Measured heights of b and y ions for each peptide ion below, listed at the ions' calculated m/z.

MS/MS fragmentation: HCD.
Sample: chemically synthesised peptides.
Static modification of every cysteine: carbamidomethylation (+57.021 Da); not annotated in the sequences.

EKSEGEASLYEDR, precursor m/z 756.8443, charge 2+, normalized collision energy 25
175.119=18 <y1>
258.145=18 <b2>
290.146=21 <y2>
345.177=15 <b3>
419.188=12 <y3>
474.219=16 <b4>
531.241=3 <b5>
582.252=24 <y4>
628.276=2 <y11^2+>
660.284=11 <b6>
692.323=29 <y12^2+>
695.336=13 <y5>
731.321=13 <b7>
782.368=37 <y6>
818.353=5 <b8>
853.405=43 <y7>
931.437=9 <b9>
982.448=12 <y8>
1039.469=52 <y9>
1094.500=3 <b10>
1168.512=21 <y10>
1223.543=9 <b11>
1255.544=100 <y11>
1338.570=8 <b12>

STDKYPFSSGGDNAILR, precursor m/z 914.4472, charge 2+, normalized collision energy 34
175.119=7 <y1>
189.087=3 <b2>
288.203=2 <y2>
304.114=3 <b3>
432.209=8 <b4>
472.324=1 <y4>
586.367=18 <y5>
595.272=30 <b5>
617.315=2 <y12^2+>
698.846=2 <y13^2+>
758.416=2 <y7>
815.437=4 <y8>
902.469=6 <y9>
989.501=10 <y10>
1136.569=7 <y11>
1233.622=100 <y12>
1396.686=13 <y13>

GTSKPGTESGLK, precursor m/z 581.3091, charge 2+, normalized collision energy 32
147.113=12 <y1>
159.076=4 <b2>
317.218=1 <y3>
394.711=5 <y8^2+>
404.250=7 <y4>
458.759=6 <y9^2+>
471.256=1 <b5>
502.275=4 <y10^2+>
691.362=7 <y7>
788.415=100 <y8>
902.421=5 <b10>
916.510=2 <y9>
1003.542=4 <y10>
1015.505=1 <b11>

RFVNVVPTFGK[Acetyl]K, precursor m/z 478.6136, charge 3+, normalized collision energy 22
259.148=2 <b4^2+>
308.682=10 <b5^2+>
358.216=8 <b6^2+>
360.208=35 <y6^2+>
374.240=1 <y3>
409.742=2 <y7^2+>
517.288=18 <b4>
521.308=4 <y4>
616.357=86 <b5>
622.356=3 <y5>
715.425=21 <b6>
719.409=100 <y6>

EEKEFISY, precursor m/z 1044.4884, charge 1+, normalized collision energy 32
182.081=1 <y1>
259.092=7 <b2>
269.113=12 <y2>
382.197=1 <y3>
387.187=29 <b3>
516.230=100 <b4>
663.298=70 <b5>
776.383=37 <b6>
786.403=14 <y6>
863.415=9 <b7>